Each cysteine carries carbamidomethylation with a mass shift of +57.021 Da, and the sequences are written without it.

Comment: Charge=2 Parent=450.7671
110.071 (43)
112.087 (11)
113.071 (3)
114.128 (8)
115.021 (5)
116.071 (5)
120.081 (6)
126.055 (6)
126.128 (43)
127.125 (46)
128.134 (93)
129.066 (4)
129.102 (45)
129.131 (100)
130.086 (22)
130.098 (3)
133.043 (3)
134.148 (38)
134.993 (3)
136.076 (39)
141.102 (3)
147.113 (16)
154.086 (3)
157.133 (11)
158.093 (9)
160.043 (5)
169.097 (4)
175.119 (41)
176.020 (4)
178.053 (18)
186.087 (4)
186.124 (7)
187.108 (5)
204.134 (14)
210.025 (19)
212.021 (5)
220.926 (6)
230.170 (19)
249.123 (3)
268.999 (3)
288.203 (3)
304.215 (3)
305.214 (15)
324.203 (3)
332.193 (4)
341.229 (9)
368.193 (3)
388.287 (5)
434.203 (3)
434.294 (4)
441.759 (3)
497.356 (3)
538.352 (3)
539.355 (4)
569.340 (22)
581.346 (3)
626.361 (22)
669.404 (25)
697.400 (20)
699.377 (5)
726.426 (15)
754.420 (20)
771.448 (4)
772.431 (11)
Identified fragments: y1 at 147.113 | y2 at 204.134 | y4 at 332.193 | b3 at 341.229 | b5 at 569.340 | b6 at 626.361 | b7 at 697.400 | b8 at 754.420 | y1-H2O at 129.102 | y1-NH3 at 130.086 | y2-H2O at 186.124 | y2-NH3 at 187.108 | y7-NH3 at 699.377 | b3-NH3 at 324.203 | a2 at 157.133 | a7 at 669.404 | a8 at 726.426 | p-H2O 2+ at 441.759 | immonium R-NH3 at 112.087
Best match: AIRIDGAGK
Probability correct: 99%
Lower-ranked matches: none in contention
Formula: C38H69N13O12
Theoretical neutral mass: 899.5189 Da
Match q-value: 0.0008
From protein: Torsin-1A-interacting protein 1 (Tor1aip1, Q921T2)
Taxon: Mus musculus
Observed mass: 899.520 Da
Order taken from the database: A1-R3, I4-D5

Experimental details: The study covers Acyrthosiphon pisum and Mus musculus. Sample details: material: tissue membrane protein fraction (pooled TMT mix of six tissues); tmt channels: kidney, heart, brain, liver, brown adipose tissue, white adipose tissue (2 replicates each), tissue mixture; extract: SDC-ACE enriched de-palmitoylated peptides; method: TMTpro labelling, high pH RP fractionation, Orbitrap Exploris 480, HCD; fraction: high pH fraction 03. Digestion was done with trypsin. Peptides were fragmented with HCD.